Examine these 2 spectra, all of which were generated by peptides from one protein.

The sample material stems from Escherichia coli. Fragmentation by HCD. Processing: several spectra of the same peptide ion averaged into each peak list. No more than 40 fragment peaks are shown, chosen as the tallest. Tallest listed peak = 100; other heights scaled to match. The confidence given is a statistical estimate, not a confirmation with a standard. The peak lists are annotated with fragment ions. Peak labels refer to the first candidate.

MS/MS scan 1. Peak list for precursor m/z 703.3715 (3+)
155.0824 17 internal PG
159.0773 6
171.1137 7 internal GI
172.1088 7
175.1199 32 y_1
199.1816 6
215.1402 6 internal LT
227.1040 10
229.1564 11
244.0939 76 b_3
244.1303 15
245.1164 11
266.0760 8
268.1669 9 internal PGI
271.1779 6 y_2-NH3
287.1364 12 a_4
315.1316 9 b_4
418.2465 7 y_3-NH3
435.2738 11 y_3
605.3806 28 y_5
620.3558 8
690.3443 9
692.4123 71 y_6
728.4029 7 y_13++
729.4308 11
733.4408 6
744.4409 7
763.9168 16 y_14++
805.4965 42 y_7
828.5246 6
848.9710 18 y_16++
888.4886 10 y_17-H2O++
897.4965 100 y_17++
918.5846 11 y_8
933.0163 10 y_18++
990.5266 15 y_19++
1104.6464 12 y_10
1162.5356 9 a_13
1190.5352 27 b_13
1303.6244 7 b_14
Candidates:
1. GADAPGIALTDGEILSGIFLR with a sodium ion in place of a proton (+21.982 Da) (unlocalised)	0.99

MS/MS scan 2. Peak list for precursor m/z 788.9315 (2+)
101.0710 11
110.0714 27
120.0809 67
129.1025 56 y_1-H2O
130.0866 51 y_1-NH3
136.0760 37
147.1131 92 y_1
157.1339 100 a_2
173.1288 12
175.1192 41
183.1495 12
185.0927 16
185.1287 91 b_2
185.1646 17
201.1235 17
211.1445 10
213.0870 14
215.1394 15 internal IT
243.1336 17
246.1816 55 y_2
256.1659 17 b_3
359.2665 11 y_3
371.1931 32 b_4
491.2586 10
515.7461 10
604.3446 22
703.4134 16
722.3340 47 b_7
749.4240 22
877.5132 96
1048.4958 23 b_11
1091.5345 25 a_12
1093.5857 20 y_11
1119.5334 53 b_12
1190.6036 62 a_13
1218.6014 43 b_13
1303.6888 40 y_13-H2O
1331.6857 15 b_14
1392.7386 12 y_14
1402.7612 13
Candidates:
1. ALADITDPATGAVIVK and a sodium ion in place of a proton (+21.982 Da), position not fixed by the fragments	0.99

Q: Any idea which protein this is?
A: Formate dehydrogenase-O major subunit (fdoG, P32176).

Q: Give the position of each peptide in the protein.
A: GADAPGIALTDGEILSGIFLR (639-659), ALADITDPATGAVIVK (701-716).

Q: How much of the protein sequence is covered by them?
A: Covered residues: 37/1016 (4%).